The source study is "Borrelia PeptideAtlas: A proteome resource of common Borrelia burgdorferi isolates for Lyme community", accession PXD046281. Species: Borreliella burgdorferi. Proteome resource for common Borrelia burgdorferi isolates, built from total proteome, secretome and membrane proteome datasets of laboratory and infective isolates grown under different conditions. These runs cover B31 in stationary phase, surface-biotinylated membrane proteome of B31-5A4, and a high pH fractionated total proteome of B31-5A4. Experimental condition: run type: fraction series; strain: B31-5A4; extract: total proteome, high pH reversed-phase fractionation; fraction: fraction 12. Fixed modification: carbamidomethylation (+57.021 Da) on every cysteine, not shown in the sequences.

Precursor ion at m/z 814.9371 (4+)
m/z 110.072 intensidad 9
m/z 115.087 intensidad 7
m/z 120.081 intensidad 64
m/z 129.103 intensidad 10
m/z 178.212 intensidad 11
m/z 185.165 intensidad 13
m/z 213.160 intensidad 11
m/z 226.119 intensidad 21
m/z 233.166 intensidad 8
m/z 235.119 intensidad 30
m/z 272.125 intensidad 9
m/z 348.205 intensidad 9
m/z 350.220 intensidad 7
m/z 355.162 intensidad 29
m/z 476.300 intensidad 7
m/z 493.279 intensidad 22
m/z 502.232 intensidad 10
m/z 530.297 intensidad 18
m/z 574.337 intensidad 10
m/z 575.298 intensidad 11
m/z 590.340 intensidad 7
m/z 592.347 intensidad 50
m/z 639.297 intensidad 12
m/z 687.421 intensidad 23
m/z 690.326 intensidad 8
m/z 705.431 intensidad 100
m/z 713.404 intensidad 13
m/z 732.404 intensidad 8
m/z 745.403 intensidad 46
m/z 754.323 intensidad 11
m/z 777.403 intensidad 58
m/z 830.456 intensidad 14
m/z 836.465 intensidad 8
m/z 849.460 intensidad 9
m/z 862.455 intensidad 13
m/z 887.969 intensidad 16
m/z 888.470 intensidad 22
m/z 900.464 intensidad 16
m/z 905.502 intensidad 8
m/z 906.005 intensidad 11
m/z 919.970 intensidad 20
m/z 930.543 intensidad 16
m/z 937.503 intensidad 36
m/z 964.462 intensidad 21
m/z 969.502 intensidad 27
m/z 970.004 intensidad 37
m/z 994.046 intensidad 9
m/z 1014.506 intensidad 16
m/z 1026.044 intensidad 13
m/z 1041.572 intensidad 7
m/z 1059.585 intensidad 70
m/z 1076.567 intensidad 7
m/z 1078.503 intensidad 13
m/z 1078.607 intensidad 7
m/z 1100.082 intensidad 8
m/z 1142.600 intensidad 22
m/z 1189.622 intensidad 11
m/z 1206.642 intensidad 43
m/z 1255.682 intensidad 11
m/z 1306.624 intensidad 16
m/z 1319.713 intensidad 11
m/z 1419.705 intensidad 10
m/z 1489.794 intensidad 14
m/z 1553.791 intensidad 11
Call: EILHVIPQEFIVDGIPHIKNPIDM[Oxidation]M[Oxidation]GIR 99%
Precursor mass error: +1.4 ppm
Stretches of unproven order: E1-H4, P7-Q8, F10-V12, G14-I15, P16-K19, P21-I22, M24-R28
What each peak is:
705.43	b6
1059.59	b9
120.08	F immonium
777.40	y13++
592.35	b5
745.40	y13-CH4SO++
235.12	PH internal
355.16	PQE internal
687.42	b6-H2O
1142.60	y10-CH4SO
888.47	y16-CH4SO++ isotope
493.28	b4
226.12	PQ internal
964.46	y8
919.97	y16++
530.30	b9++
930.54	b8
900.46	y8-CH4SO
1014.51	y9-CH4SO
887.97	y16-CH4SO++
1489.79	y13-CH4SO
830.46	y15-CH4SO++
862.46	y15++
1078.50	y9
185.17	VI-CO internal
639.30	y5
213.16	VI internal
754.32	y6
1189.62	b10-NH3
575.30	y5-CH4SO
1553.79	y13
1255.68	y11-CH4SO
502.23	PQEF internal
574.34	b5-H2O
348.21	IPH internal
110.07	H immonium
272.13	VDG internal
690.33	y6-CH4SO
1041.57	b9-H2O
350.22	LHV internal
476.30	PHIK internal
590.34	PHIKN internal